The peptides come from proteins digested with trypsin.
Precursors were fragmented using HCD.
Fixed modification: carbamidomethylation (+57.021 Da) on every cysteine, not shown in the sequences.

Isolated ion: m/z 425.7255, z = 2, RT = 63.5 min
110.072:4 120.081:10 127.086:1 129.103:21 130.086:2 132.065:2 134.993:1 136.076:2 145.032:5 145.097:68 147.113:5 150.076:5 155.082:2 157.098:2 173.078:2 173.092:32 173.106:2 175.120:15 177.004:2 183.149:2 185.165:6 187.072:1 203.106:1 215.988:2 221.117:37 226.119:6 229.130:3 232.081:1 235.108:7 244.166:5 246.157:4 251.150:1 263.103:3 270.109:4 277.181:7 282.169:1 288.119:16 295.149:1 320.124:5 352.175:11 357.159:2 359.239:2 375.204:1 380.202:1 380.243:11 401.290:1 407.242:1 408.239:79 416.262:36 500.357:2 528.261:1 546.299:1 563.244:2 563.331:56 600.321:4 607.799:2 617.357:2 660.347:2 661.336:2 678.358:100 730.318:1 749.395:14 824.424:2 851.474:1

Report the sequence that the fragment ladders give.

Precursor m/z 425.7255 at 2+ works out to 849.436 Da neutral mass.

y ladder (C-terminus first), start = water + proton (19.018):
y1 175.120: +156.102 = R
y2 246.157: +71.037 = A
y3 359.239: +113.082 = L/I
y4 416.262: +57.023 = G
y5 563.331: +147.069 = F
y6 678.358: +115.027 = D
y7 749.395: +71.037 = A
From the final y ion to the whole peptide (MH+): 101.05 = T

In the b series, reading runs from the N-terminus and begins at a proton (1.007):
b2 173.092: +172.085 = tentatively A + T, order unknown
b3 288.119: +115.027 = D

The matching peptide is TADFGLAR; 849.434 Da is its calculated mass. Telling L from I takes more than these masses.

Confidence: very strong
Assigned peaks: 175.120 is y1; 246.157 is y2; 359.239 is y3; 416.262 is y4; 563.331 is y5; 282.169 is y5++; 678.358 is y6; 749.395 is y7; 375.204 is y7++; 173.092 is b2; 288.119 is b3; 229.130 is y2-NH3; 546.299 is y5-NH3; 660.347 is y6-H2O; 661.336 is y6-NH3; 155.082 is b2-H2O; 270.109 is b3-H2O; 145.097 is a2; 187.072 is internal AD; 235.108 is internal DF-CO; 263.103 is internal DF; 320.124 is internal DFG; 120.081 is imm. F